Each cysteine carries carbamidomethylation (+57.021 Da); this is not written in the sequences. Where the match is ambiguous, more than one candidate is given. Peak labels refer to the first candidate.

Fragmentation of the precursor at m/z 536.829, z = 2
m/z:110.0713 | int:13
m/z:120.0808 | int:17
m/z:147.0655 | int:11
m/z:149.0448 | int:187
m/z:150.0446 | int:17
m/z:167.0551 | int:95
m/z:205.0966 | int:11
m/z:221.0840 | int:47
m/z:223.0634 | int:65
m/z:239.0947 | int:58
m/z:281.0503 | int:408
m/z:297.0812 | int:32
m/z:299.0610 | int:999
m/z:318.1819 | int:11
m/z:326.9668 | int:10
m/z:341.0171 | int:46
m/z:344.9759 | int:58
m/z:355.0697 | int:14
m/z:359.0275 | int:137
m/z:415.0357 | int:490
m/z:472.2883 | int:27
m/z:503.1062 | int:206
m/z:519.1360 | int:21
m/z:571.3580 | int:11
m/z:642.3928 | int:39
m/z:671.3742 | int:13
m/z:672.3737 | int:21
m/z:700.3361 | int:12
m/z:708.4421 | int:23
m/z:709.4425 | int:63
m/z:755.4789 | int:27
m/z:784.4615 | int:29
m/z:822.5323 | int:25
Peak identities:
ion	m/z
y4	472.2883
y5	571.3580
y6	642.3928
y7	755.4789
b2	205.0966
b3	318.1819
imm F	120.0808
Interpretation: FGLLAVPSIR
Confidence in the match: high, 90%
Formula: C51H85N13O12
Explained intensity: 4%
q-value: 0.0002
From protein: Tetratricopeptide repeat protein 28 (TTC28, Q96AY4)
Residues: 1450-1459
Protein's organism: Homo sapiens
Observed mass: 1071.643 Da

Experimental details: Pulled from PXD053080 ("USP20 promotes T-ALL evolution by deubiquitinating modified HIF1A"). Taxonomy: Homo sapiens. Experimental condition: material: cell lysate immunoprecipitate; genotype: USP20-Flag overexpression; treatment: anti-Flag (USP20-Flag) pull-down. The digestion used trypsin. Source instrument: Orbitrap Exploris 480. The peak lists were processed by MaxQuant, which moves fragments of known charge to their 1+ m/z.